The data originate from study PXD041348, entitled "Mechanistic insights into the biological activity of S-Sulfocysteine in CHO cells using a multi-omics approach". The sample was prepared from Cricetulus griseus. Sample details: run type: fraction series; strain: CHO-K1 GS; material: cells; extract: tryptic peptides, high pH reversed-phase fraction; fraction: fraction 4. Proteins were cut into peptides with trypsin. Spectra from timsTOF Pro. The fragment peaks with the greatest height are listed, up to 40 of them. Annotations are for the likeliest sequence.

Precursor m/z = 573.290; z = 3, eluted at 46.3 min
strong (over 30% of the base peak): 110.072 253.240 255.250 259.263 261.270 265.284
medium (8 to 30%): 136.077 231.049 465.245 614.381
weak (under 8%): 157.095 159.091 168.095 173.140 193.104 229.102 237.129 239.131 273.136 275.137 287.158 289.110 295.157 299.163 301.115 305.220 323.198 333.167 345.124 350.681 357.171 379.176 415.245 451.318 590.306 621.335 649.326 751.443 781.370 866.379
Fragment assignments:
451.318 → y_1
614.381 → y_2
751.443 → y_3
465.245 → b_1
649.326 → b_3
866.379 → b_5
621.335 → a_3
110.072 → H immonium
136.077 → Y immonium
Possible peptides: {"(+304.21)-C(+57.02)PSC(+57.02)GTHYK(+304.21)": "very high"}
Chemical formula: C61[13C]14H118N16[15N]4O21S2
Calculated monoisotopic mass: 1716.8573 Da
Intensity explained: 19%
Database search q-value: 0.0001
Protein: Cytochrome c oxidase subunit 5B, mitochondrial (LOC100768321, G3H1Q7)
Residues: 113-121
Protein's organism: Cricetulus griseus
Neutral mass: 1716.848 Da